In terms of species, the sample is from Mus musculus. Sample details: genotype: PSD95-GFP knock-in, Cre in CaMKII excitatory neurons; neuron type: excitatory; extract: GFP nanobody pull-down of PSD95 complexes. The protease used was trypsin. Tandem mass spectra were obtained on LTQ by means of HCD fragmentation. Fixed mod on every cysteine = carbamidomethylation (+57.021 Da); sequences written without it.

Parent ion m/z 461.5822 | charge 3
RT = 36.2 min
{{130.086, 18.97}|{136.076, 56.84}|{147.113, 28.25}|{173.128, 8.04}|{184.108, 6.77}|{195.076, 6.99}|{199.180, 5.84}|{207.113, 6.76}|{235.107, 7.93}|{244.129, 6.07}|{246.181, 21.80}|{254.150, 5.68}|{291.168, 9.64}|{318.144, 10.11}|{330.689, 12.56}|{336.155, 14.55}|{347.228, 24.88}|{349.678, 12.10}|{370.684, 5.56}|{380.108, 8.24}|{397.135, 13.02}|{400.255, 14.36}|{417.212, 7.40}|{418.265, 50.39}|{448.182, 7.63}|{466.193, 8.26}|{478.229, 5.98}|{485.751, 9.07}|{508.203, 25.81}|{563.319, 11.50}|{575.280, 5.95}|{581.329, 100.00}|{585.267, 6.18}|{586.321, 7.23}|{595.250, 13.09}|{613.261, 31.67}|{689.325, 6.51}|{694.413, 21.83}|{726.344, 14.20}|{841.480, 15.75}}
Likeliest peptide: NPSDKFIYATVK
Probability: 99%
Mods: none; Molecular formula: C64H99N15O19; Share of listed intensity explained: 72%; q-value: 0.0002; Species: Mus musculus; Order taken from the database: N1-P2, S3-K5
Annotated peaks:
{{130.086, 18.97} (y1-NH3)|{136.076, 56.84} (immonium Y)|{147.113, 28.25} (y1)|{173.128, 8.04} (?)|{184.108, 6.77} (a2)|{195.076, 6.99} (b2-NH3)|{199.180, 5.84} (?)|{207.113, 6.76} (internal YA-CO)|{235.107, 7.93} (internal YA)|{244.129, 6.07} (internal DK)|{246.181, 21.80} (y2)|{254.150, 5.68} (?)|{291.168, 9.64} (y5++)|{318.144, 10.11} (internal YAT-H2O)|{330.689, 12.56} (?)|{336.155, 14.55} (internal YAT)|{347.228, 24.88} (y3)|{349.678, 12.10} (?)|{370.684, 5.56} (?)|{380.108, 8.24} (?)|{397.135, 13.02} (b4-NH3)|{400.255, 14.36} (y4-H2O)|{417.212, 7.40} (?)|{418.265, 50.39} (y4)|{448.182, 7.63} (?)|{466.193, 8.26} (?)|{478.229, 5.98} (internal SDKF)|{485.751, 9.07} (?)|{508.203, 25.81} (?)|{563.319, 11.50} (y5-H2O)|{575.280, 5.95} (internal PSDKF)|{581.329, 100.00} (y5)|{585.267, 6.18} (?)|{586.321, 7.23} (y10++)|{595.250, 13.09} (?)|{613.261, 31.67} (?)|{689.325, 6.51} (b6)|{694.413, 21.83} (y6)|{726.344, 14.20} (?)|{841.480, 15.75} (y7)}